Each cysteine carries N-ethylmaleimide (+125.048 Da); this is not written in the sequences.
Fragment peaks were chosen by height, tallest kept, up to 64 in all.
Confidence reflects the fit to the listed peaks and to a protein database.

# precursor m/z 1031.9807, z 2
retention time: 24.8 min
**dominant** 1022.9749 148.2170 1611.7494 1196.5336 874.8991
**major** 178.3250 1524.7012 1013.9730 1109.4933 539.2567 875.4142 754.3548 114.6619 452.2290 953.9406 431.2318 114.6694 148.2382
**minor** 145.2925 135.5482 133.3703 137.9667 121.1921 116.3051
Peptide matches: {"GVGTHSGGTISSMSASSQQQR": "90%"}
Mods: none
Elemental formula: C80H135N29O33S
Monoisotopic mass: 2061.9498 Da
Precursor error: -1.4 ppm
Share of listed intensity explained: 57%
Bond coverage: 8 of 20
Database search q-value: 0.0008
Protein match: CDC24 calponin (FGENESH: predicted gene_13.107, A0A0K3CT66)
Residues: 933-953
Neutral mass: 2061.947 Da
Marked peaks:
y(3)+ 431.2318
y(10)+ 1109.4933
y(11)+ 1196.5336
y(15)+ 1524.7012
y(16)+ 1611.7494
y(17)++ 874.8991
y(19)++ 953.9406
b(5)+ 452.2290
b(6)+ 539.2567
b(9)+ 754.3548
prec-H2O++ 1022.9749

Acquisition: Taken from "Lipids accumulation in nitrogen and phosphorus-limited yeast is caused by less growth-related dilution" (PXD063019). The study covers Yarrowia lipolytica and Rhodotorula toruloides. Sample details: strain: IFO0880; material: cells; method: label-free data-dependent acquisition, Orbitrap Fusion Lumos. The protease here was trypsin. How were the ions fragmented? By HCD.